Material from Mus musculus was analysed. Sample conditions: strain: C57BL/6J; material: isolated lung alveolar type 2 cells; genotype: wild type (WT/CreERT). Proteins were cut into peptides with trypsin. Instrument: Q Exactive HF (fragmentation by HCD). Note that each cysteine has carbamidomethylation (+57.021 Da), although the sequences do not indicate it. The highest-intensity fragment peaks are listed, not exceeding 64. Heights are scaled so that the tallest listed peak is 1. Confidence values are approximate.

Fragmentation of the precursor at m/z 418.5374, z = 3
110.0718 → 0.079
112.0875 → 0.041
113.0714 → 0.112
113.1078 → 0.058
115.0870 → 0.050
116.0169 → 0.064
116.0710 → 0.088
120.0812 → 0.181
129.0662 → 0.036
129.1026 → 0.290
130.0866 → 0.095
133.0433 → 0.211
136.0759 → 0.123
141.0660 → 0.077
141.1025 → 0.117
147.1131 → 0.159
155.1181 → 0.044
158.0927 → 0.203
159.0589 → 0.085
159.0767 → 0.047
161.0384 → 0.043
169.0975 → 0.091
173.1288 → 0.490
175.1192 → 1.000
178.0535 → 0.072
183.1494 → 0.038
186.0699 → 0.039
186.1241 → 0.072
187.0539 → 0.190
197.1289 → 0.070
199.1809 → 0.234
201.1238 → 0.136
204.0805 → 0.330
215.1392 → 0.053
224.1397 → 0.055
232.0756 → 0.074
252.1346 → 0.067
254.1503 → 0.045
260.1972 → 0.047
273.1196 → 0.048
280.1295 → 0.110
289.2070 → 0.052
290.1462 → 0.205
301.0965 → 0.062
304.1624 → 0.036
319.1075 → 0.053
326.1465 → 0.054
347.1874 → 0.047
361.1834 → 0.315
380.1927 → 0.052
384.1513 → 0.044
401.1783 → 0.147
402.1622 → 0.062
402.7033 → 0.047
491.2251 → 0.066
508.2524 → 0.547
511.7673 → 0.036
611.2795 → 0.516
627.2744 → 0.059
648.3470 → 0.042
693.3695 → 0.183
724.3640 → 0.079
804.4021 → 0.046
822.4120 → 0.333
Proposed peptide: SLCAEGAYQVR (0.90)
Modified residues: only the fixed ones; Formula: C52H84N16O18S; Mass error: +2.7 ppm; Share of listed intensity explained: 33%; Backbone bonds with an ion: 4 of 10; Protein: Calpain-15 (Capn15, Q9JLG8); Residues: 586-596; Observed mass: 1252.590 Da; Residues whose order the peaks leave open: S1-L2, C3-A4, G6-V10
Assignments: 112.0875 = immonium R-NH3 | 133.0433 = immonium C(cam) | 136.0759 = immonium Y | 158.0927 = y1-NH3+ | 173.1288 = a2+ | 175.1192 = y1+ | 201.1238 = b2+ | 347.1874 = y6++ | 402.7033 = y7-H2O++ | 693.3695 = y6+ | 804.4021 = y7-H2O+ | 822.4120 = y7+